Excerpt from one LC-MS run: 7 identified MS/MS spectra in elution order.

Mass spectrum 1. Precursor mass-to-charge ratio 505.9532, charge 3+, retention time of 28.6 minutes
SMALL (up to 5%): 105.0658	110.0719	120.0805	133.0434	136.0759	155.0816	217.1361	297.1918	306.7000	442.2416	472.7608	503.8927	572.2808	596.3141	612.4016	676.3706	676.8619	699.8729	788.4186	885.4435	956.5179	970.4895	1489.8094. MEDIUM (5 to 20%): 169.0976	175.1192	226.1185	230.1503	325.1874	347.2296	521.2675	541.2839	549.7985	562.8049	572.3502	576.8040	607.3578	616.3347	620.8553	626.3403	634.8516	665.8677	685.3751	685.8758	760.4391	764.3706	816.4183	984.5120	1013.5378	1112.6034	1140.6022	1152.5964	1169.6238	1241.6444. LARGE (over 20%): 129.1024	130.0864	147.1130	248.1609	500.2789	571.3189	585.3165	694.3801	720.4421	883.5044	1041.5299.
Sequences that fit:
#1 KGVC(+57.02)VRPFPGAVTK (99%)
Precursor mass error: -0.9 ppm | Protein's organism: Mus musculus | Neutral mass: 1514.838 Da
Matched peaks:
- imm(F), 120.0805
- y1-H2O, 129.1024
- y1-NH3, 130.0864
- imm(C(cam)), 133.0434
- y1, 147.1130
- int(PG), 155.0816
- b2-NH3, 169.0976
- int(PGA), 226.1185
- y2-H2O, 230.1503
- y2, 248.1609
- int(PGAV), 325.1874
- y3, 347.2296
- b8++, 472.7608
- prec-NH3+++, 500.2789
- b10-NH3++, 541.2839
- b10++, 549.7985
- b11-NH3++, 576.8040
- b11++, 585.3165
- y11++, 616.3347
- b12-NH3++, 626.3403
- b12++, 634.8516
- y12++, 665.8677
- b13-H2O++, 676.3706
- b13-NH3++, 676.8619
- b13++, 685.3751
- b13++ 13C, 685.8758
- y13++, 694.3801
- b11-NH3, 1152.5964
- b11, 1169.6238

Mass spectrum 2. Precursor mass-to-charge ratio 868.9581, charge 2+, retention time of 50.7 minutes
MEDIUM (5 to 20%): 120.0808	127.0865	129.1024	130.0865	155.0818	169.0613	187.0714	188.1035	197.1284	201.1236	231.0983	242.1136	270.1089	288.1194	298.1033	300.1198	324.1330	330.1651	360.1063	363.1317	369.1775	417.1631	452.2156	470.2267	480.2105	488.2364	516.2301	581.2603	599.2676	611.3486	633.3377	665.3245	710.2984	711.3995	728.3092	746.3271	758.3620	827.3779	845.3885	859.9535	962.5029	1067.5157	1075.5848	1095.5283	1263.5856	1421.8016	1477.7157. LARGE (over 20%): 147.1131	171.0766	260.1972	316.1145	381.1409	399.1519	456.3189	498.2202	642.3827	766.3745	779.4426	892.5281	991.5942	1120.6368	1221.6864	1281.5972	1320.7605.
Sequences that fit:
#1 EGETVTEVIHGEPVIK (99%)
Precursor mass error: +1.4 ppm | Protein's organism: Mus musculus | Neutral mass: 1735.902 Da
Matched peaks:
- y1-H2O, 129.1024
- y1-NH3, 130.0865
- y1, 147.1131
- b2-H2O, 169.0613
- b2, 187.0714
- int(PV), 197.1284
- int(TV), 201.1236
- int(ET), 231.0983
- y2, 260.1972
- a3, 288.1194
- b3-H2O, 298.1033
- b3, 316.1145
- int(HGE), 324.1330
- int(ETV), 330.1651
- b4-H2O, 399.1519
- b4, 417.1631
- y4, 456.3189
- a5, 488.2364
- b5-H2O, 498.2202
- b5, 516.2301
- b6-H2O, 599.2676
- y11++, 611.3486
- y6, 642.3827
- y13++, 711.3995
- b7-H2O, 728.3092
- b7, 746.3271
- y7, 779.4426
- b8-H2O, 827.3779
- b8, 845.3885
- prec-H2O++, 859.9535
- y8, 892.5281
- y9, 991.5942
- b10, 1095.5283
- y10, 1120.6368
- y11, 1221.6864
- b12-H2O, 1263.5856
- b12, 1281.5972
- y12, 1320.7605
- y13, 1421.8016
- b14, 1477.7157

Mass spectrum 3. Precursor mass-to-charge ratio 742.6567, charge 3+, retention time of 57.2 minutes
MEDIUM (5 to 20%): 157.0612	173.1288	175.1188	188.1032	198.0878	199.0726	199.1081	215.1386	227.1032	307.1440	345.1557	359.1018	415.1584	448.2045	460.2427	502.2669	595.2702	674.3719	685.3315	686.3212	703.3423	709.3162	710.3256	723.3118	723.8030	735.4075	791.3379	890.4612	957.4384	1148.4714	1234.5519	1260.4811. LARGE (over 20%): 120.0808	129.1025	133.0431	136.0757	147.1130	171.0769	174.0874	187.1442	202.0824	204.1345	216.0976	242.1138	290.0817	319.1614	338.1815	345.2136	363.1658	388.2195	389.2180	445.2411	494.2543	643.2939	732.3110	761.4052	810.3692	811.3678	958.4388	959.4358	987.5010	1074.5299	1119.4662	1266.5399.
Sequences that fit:
#1 NSPGSFIC(+57.02)EC(+57.02)SPESTLDPTK (99%)
Precursor mass error: -6.0 ppm | Protein's organism: Mus musculus | Neutral mass: 2224.948 Da
Matched peaks:
- imm(F), 120.0808
- y1-H2O, 129.1025
- imm(C(cam)), 133.0431
- y1, 147.1130
- a2, 174.0874
- b2, 202.0824
- int(SPG), 242.1138
- y3, 345.2136
- y4, 460.2427
- y9++, 494.2543
- int(PGSFI), 502.2669
- int(PESTLD), 643.2939
- y6, 674.3719
- b7-H2O, 685.3315
- b7-NH3, 686.3212
- b7, 703.3423
- y7, 761.4052
- y9, 987.5010
- y10, 1074.5299

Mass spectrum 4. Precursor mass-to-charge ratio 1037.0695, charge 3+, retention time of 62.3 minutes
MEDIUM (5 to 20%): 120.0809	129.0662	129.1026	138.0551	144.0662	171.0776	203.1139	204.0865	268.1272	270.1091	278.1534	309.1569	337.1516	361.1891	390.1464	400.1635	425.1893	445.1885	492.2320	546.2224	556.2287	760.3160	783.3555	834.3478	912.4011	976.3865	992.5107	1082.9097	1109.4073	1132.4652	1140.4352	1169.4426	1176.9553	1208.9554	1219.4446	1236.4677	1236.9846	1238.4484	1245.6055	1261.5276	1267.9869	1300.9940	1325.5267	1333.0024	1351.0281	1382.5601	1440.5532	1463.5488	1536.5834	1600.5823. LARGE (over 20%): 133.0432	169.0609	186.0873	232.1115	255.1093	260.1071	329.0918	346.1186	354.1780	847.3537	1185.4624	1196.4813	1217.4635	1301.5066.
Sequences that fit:
#1 GQC(+57.02)VNTP(+15.99)GDFEC(+57.02)KC(+57.02)DEGYESGFMM(+15.99)MK (90%)
#2 GQC(+57.02)VNTP(+15.99)GDFEC(+57.02)KC(+57.02)DEGYESGFMMM(+15.99)K (5%)
Precursor mass error: +4.1 ppm | Protein's organism: Mus musculus | Neutral mass: 3108.187 Da
Matched peaks under the best match:
- imm(F), 120.0809
- y1-H2O, 129.1026
- imm(C(cam)), 133.0432
- b2-NH3, 169.0609
- b2, 186.0873
- y4-NH3++, 270.1091
- y2, 278.1534
- b3-NH3, 329.0918
- b3, 346.1186
- y3-CH4SO, 361.1891
- y3, 425.1893
- b4, 445.1885
- y4-CH4SO, 492.2320
- y4, 556.2287
- y6, 760.3160
- y7-CH4SO, 783.3555
- y7, 847.3537
- y8-CH4SO, 912.4011
- y8, 976.3865
- y17++, 1082.9097
- y18++, 1140.4352
- y10, 1196.4813
- y11-CH4SO, 1261.5276
- y11, 1325.5267
- y22++, 1333.0024
- y23++, 1382.5601
- y12, 1440.5532
- y13-CH4SO, 1536.5834
- y13, 1600.5823

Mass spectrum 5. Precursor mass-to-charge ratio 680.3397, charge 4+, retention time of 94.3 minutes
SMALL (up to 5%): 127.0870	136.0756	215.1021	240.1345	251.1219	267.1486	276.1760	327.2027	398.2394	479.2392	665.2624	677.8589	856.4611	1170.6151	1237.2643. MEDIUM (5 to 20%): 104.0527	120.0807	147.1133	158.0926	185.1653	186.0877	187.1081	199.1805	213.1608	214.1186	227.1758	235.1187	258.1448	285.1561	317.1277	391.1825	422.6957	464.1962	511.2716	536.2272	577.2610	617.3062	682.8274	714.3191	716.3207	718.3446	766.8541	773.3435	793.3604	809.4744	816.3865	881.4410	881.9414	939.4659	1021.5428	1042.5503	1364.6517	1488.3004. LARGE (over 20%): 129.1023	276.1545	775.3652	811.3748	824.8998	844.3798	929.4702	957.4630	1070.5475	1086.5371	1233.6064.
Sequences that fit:
#1 DVERTDGALLVNAMFFKPHWDEK (99%)
Precursor mass error: +0.9 ppm | Protein's organism: Mus musculus | Neutral mass: 2717.330 Da
Matched peaks:
- imm(M), 104.0527
- imm(F), 120.0807
- y1-H2O, 129.1023
- y1, 147.1133
- int(NA-CO), 158.0926
- int(LV-CO), 185.1653
- int(NA), 186.0877
- a2, 187.1081
- int(LL-CO), 199.1805
- int(LV), 213.1608
- int(VN), 214.1186
- b2, 215.1021
- int(LL), 227.1758
- int(PH), 235.1187
- y2-H2O, 258.1448
- y2, 276.1545
- int(VNA), 285.1561
- int(NAM), 317.1277
- int(LVN), 327.2027
- y3, 391.1825
- int(LVNA), 398.2394
- b8++, 422.6957
- int(NAMF), 464.1962
- b9++, 479.2392
- int(PHWD), 536.2272
- y4, 577.2610
- y9++, 617.3062
- y10++, 682.8274
- y5, 714.3191
- b6, 716.3207
- y11++, 718.3446
- y12-NH3++, 766.8541
- b7, 773.3435
- y12++, 775.3652
- y6-H2O, 793.3604
- y6, 811.3748
- y13-NH3++, 816.3865
- y13++, 824.8998
- b8, 844.3798
- y14++, 881.4410
- y14++ 13C, 881.9414
- y15-NH3++, 929.4702
- y7, 939.4659
- b9, 957.4630
- a10, 1042.5503
- b10, 1070.5475
- y8, 1086.5371
- y9, 1233.6064
- y10, 1364.6517

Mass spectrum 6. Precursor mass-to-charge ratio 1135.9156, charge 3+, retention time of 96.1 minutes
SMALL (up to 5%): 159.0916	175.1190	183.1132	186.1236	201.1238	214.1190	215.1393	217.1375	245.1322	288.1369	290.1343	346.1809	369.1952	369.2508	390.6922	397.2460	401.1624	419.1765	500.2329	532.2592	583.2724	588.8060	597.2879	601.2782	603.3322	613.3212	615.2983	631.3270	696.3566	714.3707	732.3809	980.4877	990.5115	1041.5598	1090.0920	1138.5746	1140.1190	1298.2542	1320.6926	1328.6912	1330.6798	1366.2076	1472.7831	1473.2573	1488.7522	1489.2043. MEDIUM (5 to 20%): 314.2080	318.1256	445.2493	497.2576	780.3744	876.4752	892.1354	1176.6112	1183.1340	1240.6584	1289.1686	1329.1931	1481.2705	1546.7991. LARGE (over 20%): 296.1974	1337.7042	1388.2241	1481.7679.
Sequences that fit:
#1 VTIMWTPPDSVVSGYRVEVLPVSLPGEHGQR (90%)
Precursor mass error: -8.8 ppm | Protein's organism: Mus musculus | Neutral mass: 3404.725 Da
Matched peaks:
- imm(W), 159.0916
- y1, 175.1190
- b2-H2O, 183.1132
- b2, 201.1238
- int(TI), 215.1393
- int(IM-CO), 217.1375
- int(IM), 245.1322
- int(WT), 288.1369
- int(MW-CO), 290.1343
- b3-H2O, 296.1974
- b3, 314.2080
- int(MW), 318.1256
- int(TIM), 346.1809
- y7++, 390.6922
- int(LPVS), 397.2460
- int(MWT-H2O), 401.1624
- int(MWT), 419.1765
- b4, 445.2493
- y4, 497.2576
- int(TIMW), 532.2592
- y11++, 588.8060
- a5, 603.3322
- b5-H2O, 613.3212
- b5, 631.3270
- b6-H2O, 714.3707
- b6, 732.3809
- y7, 780.3744
- y9, 980.4877
- y20++, 1090.0920
- y11, 1176.6112
- y22++, 1183.1340
- y23++, 1240.6584
- y24++, 1289.1686
- y25-H2O++, 1328.6912
- y25-NH3++, 1329.1931
- y25++, 1337.7042
- y26++, 1388.2241
- y27++, 1481.2705
- y27++ 13C, 1481.7679
- y28++, 1546.7991

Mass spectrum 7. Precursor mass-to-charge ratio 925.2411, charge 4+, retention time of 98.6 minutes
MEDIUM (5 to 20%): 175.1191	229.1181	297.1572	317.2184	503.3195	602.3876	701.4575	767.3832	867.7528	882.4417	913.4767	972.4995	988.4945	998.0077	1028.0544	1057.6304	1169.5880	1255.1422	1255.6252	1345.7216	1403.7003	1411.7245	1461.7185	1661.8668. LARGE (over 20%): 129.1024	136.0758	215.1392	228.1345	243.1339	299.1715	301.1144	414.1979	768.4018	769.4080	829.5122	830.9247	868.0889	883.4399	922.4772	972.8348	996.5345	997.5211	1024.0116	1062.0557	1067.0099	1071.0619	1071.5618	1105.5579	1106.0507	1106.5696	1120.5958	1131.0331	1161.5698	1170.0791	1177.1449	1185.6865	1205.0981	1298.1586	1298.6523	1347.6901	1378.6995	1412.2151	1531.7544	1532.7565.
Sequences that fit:
#1 IALVITDGRSDTQRDTTPLSVLC(+57.02)GADIQVVSVGIK (90%)
Precursor mass error: -9.9 ppm | Protein's organism: Mus musculus | Neutral mass: 3696.935 Da
Matched peaks:
- y1-H2O, 129.1024
- y3, 317.2184
- y5, 503.3195
- y6, 602.3876
- y7, 701.4575
- y8, 829.5122
- b17-H2O++, 913.4767
- b17++, 922.4772
- y27+++, 972.4995
- y27+++ 13C, 972.8348
- y10, 1057.6304
- b20-H2O++, 1062.0557
- b20++, 1071.0619
- b20++ 13C, 1071.5618
- b21++, 1120.5958
- b22++, 1177.1449
- y12, 1185.6865
- y13, 1345.7216
- b26++, 1378.6995

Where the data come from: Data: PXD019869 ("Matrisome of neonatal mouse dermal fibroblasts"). Species sampled: Mus musculus. Sample details: material: extracellular matrix deposited by neonatal dermal fibroblasts; genotype: wild type; extract: decellularized matrix, urea solubilized, deglycosylated, Lys-C/trypsin digest. Enzyme used for proteolysis: trypsin. Instrument of acquisition: LTQ Orbitrap Velos.